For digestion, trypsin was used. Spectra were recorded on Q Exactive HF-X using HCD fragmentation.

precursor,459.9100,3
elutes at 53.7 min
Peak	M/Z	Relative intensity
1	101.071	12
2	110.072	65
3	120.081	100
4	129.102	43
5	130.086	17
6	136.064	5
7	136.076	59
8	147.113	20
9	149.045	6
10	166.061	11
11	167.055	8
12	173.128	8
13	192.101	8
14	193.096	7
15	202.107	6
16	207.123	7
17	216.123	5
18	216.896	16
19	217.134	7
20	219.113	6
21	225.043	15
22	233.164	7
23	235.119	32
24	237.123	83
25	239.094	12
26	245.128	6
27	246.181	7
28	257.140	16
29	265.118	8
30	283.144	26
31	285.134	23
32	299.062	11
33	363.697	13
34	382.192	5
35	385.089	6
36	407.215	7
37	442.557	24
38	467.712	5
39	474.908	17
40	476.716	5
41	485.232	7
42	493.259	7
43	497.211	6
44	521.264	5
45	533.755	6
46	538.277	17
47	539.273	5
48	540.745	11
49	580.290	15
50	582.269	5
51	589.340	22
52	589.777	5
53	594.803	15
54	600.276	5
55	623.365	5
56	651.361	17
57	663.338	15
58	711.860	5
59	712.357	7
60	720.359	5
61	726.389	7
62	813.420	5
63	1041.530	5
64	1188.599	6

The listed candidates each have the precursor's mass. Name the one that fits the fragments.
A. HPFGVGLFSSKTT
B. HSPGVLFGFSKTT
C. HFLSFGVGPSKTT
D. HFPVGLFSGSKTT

Option D, HFPVGLFSGSKTT.

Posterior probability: 98%
Assignments: [(493.259, "y5"), (580.290, "y6 +S"), (285.134, "b2 +HF"), (382.192, "b3 +P"), (538.277, "b5 +VG"), (651.361, "b6 +L"), (257.140, "a2"), (623.365, "a6"), (110.072, "immonium H"), (120.081, "immonium F")]